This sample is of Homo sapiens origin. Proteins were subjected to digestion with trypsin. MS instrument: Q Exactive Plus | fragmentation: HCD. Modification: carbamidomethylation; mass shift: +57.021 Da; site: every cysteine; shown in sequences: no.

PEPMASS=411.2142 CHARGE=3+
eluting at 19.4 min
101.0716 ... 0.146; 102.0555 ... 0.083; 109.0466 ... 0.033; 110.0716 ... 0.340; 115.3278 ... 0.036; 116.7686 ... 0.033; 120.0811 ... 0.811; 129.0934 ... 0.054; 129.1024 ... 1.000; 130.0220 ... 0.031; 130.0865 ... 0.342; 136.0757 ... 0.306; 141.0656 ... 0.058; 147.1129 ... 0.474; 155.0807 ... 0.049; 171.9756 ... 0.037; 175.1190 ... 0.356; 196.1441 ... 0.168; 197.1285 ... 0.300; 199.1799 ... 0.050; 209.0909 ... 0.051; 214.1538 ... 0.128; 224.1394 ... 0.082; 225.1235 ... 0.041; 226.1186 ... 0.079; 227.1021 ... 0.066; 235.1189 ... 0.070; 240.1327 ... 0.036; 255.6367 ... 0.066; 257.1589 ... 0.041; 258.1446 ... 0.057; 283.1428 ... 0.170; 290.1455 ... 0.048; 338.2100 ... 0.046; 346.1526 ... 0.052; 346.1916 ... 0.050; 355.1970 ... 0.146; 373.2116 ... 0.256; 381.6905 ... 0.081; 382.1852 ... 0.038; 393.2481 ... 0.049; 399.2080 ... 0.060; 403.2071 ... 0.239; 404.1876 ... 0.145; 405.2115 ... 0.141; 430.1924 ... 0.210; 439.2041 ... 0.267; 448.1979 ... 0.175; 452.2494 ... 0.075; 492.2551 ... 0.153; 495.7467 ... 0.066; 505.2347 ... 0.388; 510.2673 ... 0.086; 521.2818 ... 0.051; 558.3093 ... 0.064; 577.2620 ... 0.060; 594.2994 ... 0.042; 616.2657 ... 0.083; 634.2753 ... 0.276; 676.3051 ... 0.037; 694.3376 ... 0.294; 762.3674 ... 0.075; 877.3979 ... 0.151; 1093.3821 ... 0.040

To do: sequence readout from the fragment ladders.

The precursor ion (m/z 411.2142, charge 3+) has a neutral mass of 1230.621 Da.

Reading the y ions from the C-terminus, with water plus a proton (19.018) as the start:
y1 175.1190: +156.1012 = R
y2 290.1455: +115.0265 = D
y3 404.1876: +114.0421 = N
y4 505.2347: +101.0471 = T
y5 634.2753: +129.0406 = E
y6 762.3674: +128.0921 = K
y7 877.3979: +115.0305 = D
Taking the last y ion from MH+ leaves 354.23 = an unassigned stretch

These singly charged ions give only part of the sequence: (354.23 Da)DKETNDR.

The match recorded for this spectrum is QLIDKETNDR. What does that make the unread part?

354.23 Da is QLI, whose residues add up to 354.227.
Whole peptide: calculated 1230.620 Da, measured 1230.621.

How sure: 99%
Fragment assignments:
a1 101.07
immonium E 102.06
y1 175.12
a2 214.15
b2-H2O 224.14
b2-NH3 225.12
y2 290.15
b3-NH3 338.21
b6-H2O(2+) 355.20
y6(2+) 381.69
y3 404.19
precursor-H2O(3+) 405.21
y7-H2O(2+) 430.19
y7(2+) 439.20
b4-H2O 452.25
y8(2+) 495.75
y4 505.23
y5-H2O 616.27
y5 634.28
y6 762.37
y7 877.40